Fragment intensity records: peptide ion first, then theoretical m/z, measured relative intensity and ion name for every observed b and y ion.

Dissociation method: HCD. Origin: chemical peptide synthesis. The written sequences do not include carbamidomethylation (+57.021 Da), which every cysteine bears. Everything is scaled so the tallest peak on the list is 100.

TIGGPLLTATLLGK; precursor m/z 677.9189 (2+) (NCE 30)
147.113	2	y1
204.134	13	y2
215.139	38	b2
272.160	6	b3
317.218	7	y3
329.182	6	b4
430.302	4	y4
513.832	20	y10^2+
531.350	8	y5
539.319	4	b6
542.342	2	y11^2+
602.387	12	y6
627.395	3	y13^2+
652.403	2	b7
703.435	41	y7
816.519	27	y8
824.488	5	b9
929.603	7	y9
1026.656	25	y10
1083.677	11	y11
1140.699	100	y12

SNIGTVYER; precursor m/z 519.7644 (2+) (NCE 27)
175.119	4	y1
202.082	91	b2
304.162	3	y2
315.166	11	b3
372.188	2	b4
419.227	4	y7^2+
467.225	18	y3
473.235	1	b5
566.293	17	y4
667.341	20	y5
724.362	100	y6
837.446	30	y7

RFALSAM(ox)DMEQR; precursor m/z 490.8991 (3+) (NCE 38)
175.119	73	y1
303.178	75	y2
304.177	17	b2
375.214	52	b3
432.220	61	y3
488.298	39	b4
563.261	79	y4
575.330	69	b5
646.367	90	b6
678.288	100	y5
825.323	8	y6
908.429	6	b8

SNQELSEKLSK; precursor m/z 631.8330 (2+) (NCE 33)
147.113	45	y1
202.082	64	b2
234.145	64	y2
330.141	36	b3
347.229	36	y3
402.745	5	y7^2+
459.183	34	b4
467.266	3	y8^2+
475.324	30	y4
531.295	22	y9^2+
572.267	8	b5
588.317	20	y10^2+
604.366	19	y5
691.398	100	y6
788.342	3	b7
804.483	97	y7
933.525	80	y8
1029.521	9	b9
1061.584	25	y9
1116.553	6	b10

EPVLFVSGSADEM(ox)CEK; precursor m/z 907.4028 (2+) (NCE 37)
147.113	10	y1
227.103	36	b2
276.155	17	y2
326.171	46	b3
436.186	100	y3
439.255	54	b4
565.210	6	y10^2+
583.221	55	y4
586.324	19	b5
685.392	6	b6
712.264	39	y5
827.291	20	y6
898.328	17	y7
985.360	10	y8
1042.382	29	y9
1129.414	65	y10
1228.482	30	y11
1375.550	20	y12
1488.635	6	y13

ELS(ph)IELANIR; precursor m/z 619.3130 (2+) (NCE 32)
175.119	12	y1
243.134	5	b2
288.203	7	y2
402.246	14	y3
473.283	39	y4
586.367	53	y5
715.410	100	y6
828.494	9	y7
995.492	8	y8

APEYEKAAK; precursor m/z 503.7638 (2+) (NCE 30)
147.113	6	y1
169.097	9	b2
218.150	3	y2
298.140	7	b3
417.282	3	y4
419.719	3	y7^2+
468.245	100	y8^2+
546.325	4	y5
590.246	2	b5
709.388	21	y6
789.378	6	b7
838.430	27	y7
860.415	3	b8
935.483	6	y8

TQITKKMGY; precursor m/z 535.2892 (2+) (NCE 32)
182.081	36	y1
230.114	100	b2
239.103	15	y2
343.198	8	b3
364.194	7	y6^2+
420.736	13	y7^2+
484.765	12	y8^2+
498.238	31	y4
626.333	24	y5
727.381	58	y6
831.476	11	b7
840.465	63	y7

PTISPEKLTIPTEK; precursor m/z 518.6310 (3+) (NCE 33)
147.113	48	y1
199.108	32	b2
237.632	5	y4^2+
276.155	10	y2
312.192	9	b3
377.203	5	y3
399.224	21	b4
433.753	5	b8^2+
465.287	4	y8^2+
474.256	100	y4
484.277	5	b9^2+
496.277	5	b5
578.335	39	y10^2+
587.340	12	y5
621.851	38	y11^2+
625.319	15	b6
678.393	15	y12^2+
688.388	34	y6
728.917	27	y13^2+
753.414	9	b7
929.567	10	y8
1155.662	10	y10
1242.694	4	y11

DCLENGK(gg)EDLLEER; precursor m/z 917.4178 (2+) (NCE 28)
175.119	21	y1
276.065	100	b2
304.162	41	y2
389.149	45	b3
433.204	65	y3
518.192	34	b4
546.288	42	y4
573.293	9	y8^2+
632.234	9	b5
658.826	20	y10^2+
659.372	45	y5
723.347	8	y11^2+
774.399	50	y6
859.904	28	y13^2+
903.442	84	y7
931.394	11	b7
1060.436	15	b8
1145.580	36	y8
1202.601	93	y9
1316.644	99	y10
1445.687	69	y11
1558.771	12	y12

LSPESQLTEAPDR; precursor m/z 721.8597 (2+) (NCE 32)
175.119	14	y1
201.123	8	b2
387.199	20	y3
427.219	1	b4
458.236	28	y4
587.278	18	y5
621.802	100	y11^2+
642.309	2	b6
665.318	7	y12^2+
688.326	47	y6
801.410	32	y7
929.469	15	y8
1016.501	47	y9
1145.543	14	y10
1242.596	17	y11
1329.628	2	y12